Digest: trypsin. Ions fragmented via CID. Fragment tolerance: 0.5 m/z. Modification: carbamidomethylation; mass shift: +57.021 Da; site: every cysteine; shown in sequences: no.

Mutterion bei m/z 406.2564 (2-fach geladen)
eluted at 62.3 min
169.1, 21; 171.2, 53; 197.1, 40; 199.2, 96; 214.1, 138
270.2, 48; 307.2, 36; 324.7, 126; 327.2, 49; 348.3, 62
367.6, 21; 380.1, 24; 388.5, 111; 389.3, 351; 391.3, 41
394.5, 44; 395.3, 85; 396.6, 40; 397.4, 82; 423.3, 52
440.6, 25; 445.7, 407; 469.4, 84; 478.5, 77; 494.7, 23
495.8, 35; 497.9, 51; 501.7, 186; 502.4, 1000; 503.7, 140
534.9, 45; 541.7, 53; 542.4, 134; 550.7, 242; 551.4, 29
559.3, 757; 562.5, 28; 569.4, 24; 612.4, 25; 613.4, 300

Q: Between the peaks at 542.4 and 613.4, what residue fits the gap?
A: Measured gap 71.0 versus residue mass 71.0: a match to alanine (A).

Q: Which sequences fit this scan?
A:
  VVAPFIR(+10) (good)

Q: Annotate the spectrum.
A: 613.4 y5; 542.4 y4; 199.2 b2; 397.4 precursor-H2O++; 171.2 a2; 270.2 b3; 307.2 y5++

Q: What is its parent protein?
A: S-ribosylhomocysteine lyase (luxS, A6QIX8), residues 16 to 22.

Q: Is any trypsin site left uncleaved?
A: No.

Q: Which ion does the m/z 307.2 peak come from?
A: The ion y5++ accounts for m/z 307.2: the last 5 residues (APFIR), charge 2+.